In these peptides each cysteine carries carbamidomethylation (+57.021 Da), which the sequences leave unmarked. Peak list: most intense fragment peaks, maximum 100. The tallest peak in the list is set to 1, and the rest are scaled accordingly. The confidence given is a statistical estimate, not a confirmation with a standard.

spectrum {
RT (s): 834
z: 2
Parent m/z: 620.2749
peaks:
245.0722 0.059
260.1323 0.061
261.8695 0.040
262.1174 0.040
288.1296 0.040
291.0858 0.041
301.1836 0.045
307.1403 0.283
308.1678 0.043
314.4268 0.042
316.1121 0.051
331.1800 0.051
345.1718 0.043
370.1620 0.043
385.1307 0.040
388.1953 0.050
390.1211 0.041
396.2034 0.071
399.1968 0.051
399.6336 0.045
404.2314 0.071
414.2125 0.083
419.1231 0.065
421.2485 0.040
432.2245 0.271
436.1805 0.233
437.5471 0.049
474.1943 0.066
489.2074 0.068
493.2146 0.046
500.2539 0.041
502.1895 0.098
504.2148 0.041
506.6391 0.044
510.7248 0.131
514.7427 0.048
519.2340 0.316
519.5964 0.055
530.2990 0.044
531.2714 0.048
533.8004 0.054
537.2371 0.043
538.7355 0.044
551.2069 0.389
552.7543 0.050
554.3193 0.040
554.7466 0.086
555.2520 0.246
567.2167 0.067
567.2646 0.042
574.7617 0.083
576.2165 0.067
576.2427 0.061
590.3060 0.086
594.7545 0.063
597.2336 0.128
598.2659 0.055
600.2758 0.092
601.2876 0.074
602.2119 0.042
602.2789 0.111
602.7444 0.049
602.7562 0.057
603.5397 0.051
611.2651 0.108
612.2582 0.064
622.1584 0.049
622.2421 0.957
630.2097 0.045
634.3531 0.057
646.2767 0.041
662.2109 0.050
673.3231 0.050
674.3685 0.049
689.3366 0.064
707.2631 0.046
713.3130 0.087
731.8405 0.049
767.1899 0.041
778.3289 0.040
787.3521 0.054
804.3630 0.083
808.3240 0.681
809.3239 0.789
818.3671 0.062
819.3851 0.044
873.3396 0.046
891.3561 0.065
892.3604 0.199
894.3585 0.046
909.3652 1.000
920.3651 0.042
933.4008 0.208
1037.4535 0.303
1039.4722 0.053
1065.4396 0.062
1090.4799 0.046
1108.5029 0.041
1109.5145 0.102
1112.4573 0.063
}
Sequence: MAKTWADECK - 0.99
Mods: only the fixed ones
Theoretical neutral mass: 1238.5424 Da
Mass error: -5.7 ppm
Explained intensity: 54%
Bonds covered: 8 of 9
Fragment ions: 307.1403 = y2, 436.1805 = y3, 551.2069 = y4, 622.2421 = y5, 808.3240 = y6, 909.3652 = y7, 1037.4535 = y8, 519.2340 = y8²⁺, 1108.5029 = y9, 554.7466 = y9²⁺, 331.1800 = b3, 432.2245 = b4, 689.3366 = b6, 345.1718 = b6²⁺, 804.3630 = b7, 933.4008 = b8, 891.3561 = y7-H2O, 510.7248 = y8-NH3²⁺, 1090.4799 = y9-H2O, 414.2125 = b4-H2O, 404.2314 = a4, 611.2651 = prec-H2O²⁺, 245.0722 = int DE, 288.1296 = int TW, 301.1836 = int AKT, 316.1121 = int ADE, 474.1943 = int TWAD, 502.1895 = int WADE

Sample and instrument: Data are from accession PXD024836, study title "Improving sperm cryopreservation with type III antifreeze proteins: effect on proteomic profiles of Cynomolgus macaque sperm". The sample: organism: Macaca fascicularis; material: sperm. For digestion, trypsin was used. MS used: timsTOF Pro.